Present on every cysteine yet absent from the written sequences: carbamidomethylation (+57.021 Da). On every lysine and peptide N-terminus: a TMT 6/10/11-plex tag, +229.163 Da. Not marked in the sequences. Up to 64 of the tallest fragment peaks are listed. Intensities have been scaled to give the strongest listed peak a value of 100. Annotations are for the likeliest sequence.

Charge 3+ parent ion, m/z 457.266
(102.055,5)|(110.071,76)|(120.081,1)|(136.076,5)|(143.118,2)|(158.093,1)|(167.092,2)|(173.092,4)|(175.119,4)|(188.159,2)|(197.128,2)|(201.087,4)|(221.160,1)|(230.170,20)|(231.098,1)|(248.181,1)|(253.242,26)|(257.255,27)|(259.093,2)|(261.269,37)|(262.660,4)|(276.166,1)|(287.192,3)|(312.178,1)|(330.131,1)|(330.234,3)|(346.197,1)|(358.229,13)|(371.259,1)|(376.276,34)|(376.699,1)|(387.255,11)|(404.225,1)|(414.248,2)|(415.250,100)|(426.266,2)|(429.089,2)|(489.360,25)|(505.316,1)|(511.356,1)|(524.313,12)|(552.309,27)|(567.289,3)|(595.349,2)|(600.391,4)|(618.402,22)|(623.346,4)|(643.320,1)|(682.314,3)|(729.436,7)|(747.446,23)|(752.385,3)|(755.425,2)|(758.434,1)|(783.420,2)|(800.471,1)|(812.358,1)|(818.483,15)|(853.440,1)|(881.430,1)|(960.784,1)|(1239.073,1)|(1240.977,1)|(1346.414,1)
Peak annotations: 376.28 (y1) | 489.36 (y2) | 618.40 (y3) | 747.45 (y4) | 818.48 (y5) | 287.19 (b1) | 358.23 (b2) | 415.25 (b3) | 552.31 (b4) | 623.35 (b5) | 312.18 (b5^2+) | 752.39 (b6) | 376.70 (b6^2+) | 881.43 (b7) | 600.39 (y3-H2O) | 729.44 (y4-H2O) | 800.47 (y5-H2O) | 330.23 (a2) | 387.26 (a3) | 524.31 (a4) | 595.35 (a5) | 853.44 (a7) | 173.09 (int(AE-CO)) | 201.09 (int(AE)) | 231.10 (int(EE-CO)) | 259.09 (int(EE)) | 330.13 (int(AEE)) | 102.06 (imm. E) | 110.07 (imm. H) | 230.17 (intact tag)
Peptide: GAGHAEELK
How sure: 0.99
Other contenders: none
PTMs: only the fixed ones
Chemical formula: C54[13C]8H102N14[15N]2O18
Calculated mass: 1368.7767 Da
Share of listed intensity explained: 74%
Bonds covered: 8 of 8
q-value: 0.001
Observed mass: 1368.776 Da

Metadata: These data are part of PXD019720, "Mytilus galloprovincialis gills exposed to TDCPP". Sample source (organism): Mytilus galloprovincialis. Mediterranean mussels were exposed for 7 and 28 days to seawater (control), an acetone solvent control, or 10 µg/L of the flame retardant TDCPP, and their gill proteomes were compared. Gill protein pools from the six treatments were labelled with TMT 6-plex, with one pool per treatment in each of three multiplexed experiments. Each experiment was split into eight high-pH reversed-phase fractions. The peptides result from digestion with trypsin. MS instrument: LTQ Orbitrap Elite.